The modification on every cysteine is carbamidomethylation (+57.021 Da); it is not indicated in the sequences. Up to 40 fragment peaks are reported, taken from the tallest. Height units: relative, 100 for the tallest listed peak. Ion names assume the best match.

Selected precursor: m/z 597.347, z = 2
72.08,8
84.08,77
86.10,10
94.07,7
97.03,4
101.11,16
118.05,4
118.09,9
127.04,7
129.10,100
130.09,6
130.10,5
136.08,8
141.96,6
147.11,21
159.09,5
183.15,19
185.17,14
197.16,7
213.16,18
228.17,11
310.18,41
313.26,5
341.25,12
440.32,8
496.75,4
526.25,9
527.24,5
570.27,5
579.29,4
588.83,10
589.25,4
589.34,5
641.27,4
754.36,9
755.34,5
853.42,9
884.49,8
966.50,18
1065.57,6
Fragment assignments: 147.11 is y1 +K, 310.18 is y2 +Y, 526.25 is y4 +TD, 641.27 is y5 +D, 754.36 is y6 +L, 853.42 is y7 +V, 966.50 is y8 +L, 1065.57 is y9 +V, 228.17 is b2 +KV, 341.25 is b3 +L, 440.32 is b4 +V, 884.49 is b8, 129.10 is y1-H2O, 130.09 is y1-NH3, 101.11 is a1, 313.26 is a3, 588.83 is precursor-NH3++, 213.16 is int VL, 72.08 is V immonium, 84.08 is K-NH3 immonium, 86.10 is L/I immonium, 136.08 is Y immonium
First choice: KVLVLDTDYK - 0.99
Modifications: none; Elemental formula: C55H92N12O17; Monoisotopic mass: 1192.6703 Da; Bonds covered: 8 of 9; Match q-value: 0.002

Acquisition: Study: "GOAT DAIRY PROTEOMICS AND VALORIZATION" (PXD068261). Organism: Capra hircus. Whey proteomes of goat colostrum, transitional milk and mature milk were compared to assess whether transitional milk could substitute for colostrum in feeding newborn kids. Five pooled samples per lactation stage were analysed by shotgun proteomics. Conditions of this sample: strain: Murciano-Granadina; material: mature milk whey; time: full lactation; method: reversed-phase LC-MS/MS, positive mode, Q-TOF. Peptides were generated by digestion with trypsin.